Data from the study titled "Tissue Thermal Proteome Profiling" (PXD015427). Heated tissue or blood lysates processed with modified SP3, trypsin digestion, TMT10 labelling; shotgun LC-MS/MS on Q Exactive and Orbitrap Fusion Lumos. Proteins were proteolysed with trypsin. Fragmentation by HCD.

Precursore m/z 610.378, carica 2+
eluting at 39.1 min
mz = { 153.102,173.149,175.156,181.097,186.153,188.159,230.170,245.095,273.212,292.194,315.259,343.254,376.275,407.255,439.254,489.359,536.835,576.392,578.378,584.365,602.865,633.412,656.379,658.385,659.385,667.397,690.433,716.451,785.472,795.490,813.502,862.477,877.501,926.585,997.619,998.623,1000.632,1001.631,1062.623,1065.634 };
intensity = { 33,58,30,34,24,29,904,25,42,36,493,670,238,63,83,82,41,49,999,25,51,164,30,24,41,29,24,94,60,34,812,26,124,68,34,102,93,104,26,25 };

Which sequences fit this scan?
[TMT6plex]-LPM[Oxidation]GSIK[TMT6plex]
Match probability: 99%

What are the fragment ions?
230.170 whole tag
315.259 a1
343.254 b1
376.275 y1
407.255 y6-CH4SO²⁺
439.254 y6²⁺
489.359 y2
576.392 y3
578.378 p-CH4SO²⁺
633.412 y4
667.397 b5-CH4SO
716.451 y5-CH4SO
813.502 y6-CH4SO
877.501 y6

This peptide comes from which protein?
Ubiquitin domain-containing protein UBFD1 (Ubfd1, A6I8V8), residues 310 to 316.

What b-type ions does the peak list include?
b1.